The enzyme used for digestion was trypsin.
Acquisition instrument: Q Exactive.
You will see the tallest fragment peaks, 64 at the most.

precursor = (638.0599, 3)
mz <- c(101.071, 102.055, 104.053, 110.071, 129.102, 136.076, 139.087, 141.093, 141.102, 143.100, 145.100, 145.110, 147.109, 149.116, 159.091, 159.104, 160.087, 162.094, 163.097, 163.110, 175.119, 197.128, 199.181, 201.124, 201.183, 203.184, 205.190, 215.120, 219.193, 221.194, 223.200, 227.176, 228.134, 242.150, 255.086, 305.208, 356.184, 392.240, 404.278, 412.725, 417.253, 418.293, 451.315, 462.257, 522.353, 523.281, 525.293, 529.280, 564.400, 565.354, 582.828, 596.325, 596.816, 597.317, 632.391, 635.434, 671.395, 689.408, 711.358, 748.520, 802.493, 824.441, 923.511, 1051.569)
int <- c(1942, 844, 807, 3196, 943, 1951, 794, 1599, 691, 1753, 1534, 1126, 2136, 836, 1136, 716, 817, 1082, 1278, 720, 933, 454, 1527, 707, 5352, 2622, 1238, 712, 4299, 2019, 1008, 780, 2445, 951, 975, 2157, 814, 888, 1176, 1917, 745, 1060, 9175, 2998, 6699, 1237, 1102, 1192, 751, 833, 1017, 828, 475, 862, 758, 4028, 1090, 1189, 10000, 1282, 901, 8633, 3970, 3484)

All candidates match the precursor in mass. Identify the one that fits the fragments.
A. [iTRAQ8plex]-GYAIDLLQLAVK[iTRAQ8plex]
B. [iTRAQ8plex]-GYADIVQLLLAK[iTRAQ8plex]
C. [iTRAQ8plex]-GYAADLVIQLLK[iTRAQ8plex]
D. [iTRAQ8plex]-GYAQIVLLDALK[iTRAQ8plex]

B fits best.

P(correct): 99%
Fragment annotation: 451.32 = y1 | 522.35 = y2 | 635.43 = y3 | 748.52 = y4 | 525.29 = b2 | 596.33 = b3 | 711.36 = b4 | 824.44 = b5 | 923.51 = b6 | 1051.57 = b7 | 632.39 = precursor-NH3^3+ | 199.18 = int. LL-CO | 227.18 = int. LL | 228.13 = int. VQ | 242.15 = int. QL | 101.07 = immonium Q | 136.08 = immonium Y | 305.21 = intact tag